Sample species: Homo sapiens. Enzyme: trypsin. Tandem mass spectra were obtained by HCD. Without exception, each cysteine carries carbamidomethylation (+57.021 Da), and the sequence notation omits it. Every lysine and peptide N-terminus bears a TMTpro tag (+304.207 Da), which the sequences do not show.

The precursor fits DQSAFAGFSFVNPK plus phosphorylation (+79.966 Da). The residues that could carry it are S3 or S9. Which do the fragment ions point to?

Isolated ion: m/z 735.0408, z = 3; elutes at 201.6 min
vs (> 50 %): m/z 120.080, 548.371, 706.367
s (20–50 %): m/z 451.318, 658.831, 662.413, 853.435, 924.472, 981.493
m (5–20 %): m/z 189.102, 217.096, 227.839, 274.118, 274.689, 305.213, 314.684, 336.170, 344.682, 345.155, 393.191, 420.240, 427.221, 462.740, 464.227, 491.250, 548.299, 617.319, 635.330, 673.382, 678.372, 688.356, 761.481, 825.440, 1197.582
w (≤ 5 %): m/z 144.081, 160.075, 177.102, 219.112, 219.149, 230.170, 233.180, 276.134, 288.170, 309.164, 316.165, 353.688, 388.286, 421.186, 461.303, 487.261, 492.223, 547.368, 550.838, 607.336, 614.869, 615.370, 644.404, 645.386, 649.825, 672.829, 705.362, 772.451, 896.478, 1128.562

The modification must be on S9, not on S3, to fit b4 at 706.367, b5 at 853.435 and b6 at 924.472. The modification is located at S9, i.e. DQSAFAGFS[Phospho]FVNPK.

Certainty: very high, 99%
Labelled peaks:
- immonium F, 120.08
- internal-AF, 219.11
- y2^2, 274.69
- internal-FAG, 276.13
- tag ion, 305.21
- b1, 420.24
- y1, 451.32
- b2, 548.30
- y2, 548.37
- a3, 607.34
- b3-18, 617.32
- b3, 635.33
- y3-18, 644.40
- y3-17, 645.39
- y3, 662.41
- a4, 678.37
- b4-18, 688.36
- b4, 706.37
- y4, 761.48
- a5, 825.44
- b5, 853.44
- a6, 896.48
- b6, 924.47
- b7, 981.49
- b8, 1128.56
- b9-98, 1197.58